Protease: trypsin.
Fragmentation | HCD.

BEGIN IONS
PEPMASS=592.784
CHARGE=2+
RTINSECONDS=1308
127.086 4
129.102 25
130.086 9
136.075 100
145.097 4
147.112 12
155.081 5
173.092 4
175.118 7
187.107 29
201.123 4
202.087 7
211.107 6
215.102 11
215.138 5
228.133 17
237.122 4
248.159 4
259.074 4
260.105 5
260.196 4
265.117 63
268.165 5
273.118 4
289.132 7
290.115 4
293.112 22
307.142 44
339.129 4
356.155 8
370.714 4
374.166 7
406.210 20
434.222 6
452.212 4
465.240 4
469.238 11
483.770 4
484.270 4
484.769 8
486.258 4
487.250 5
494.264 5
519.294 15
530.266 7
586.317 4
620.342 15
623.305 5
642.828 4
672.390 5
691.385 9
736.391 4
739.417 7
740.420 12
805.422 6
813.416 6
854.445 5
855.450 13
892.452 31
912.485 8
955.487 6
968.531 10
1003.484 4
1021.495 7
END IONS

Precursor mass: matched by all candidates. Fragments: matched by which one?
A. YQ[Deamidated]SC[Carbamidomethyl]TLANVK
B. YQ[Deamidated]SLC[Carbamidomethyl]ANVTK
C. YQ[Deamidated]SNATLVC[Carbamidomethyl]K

Candidate C: YQ[Deamidated]SNATLVC[Carbamidomethyl]K.

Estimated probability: 99%
Peak assignments: 129.102: y1-H2O; 130.086: y1-NH3; 136.075: imm Y; 145.097: internal AT-CO; 147.112: y1; 155.081: internal AT-H2O; 173.092: internal AT; 215.138: internal TL; 260.105: internal VC[Carbamidomethyl]; 265.117: a2; 273.118: internal SNA; 289.132: y2-H2O; 290.115: y2-NH3; 293.112: b2; 307.142: y2; 374.166: internal SNAT; 406.210: y3; 519.294: y4; 620.342: y5; 805.422: y7; 892.452: y8; 1003.484: y9-H2O; 1021.495: y9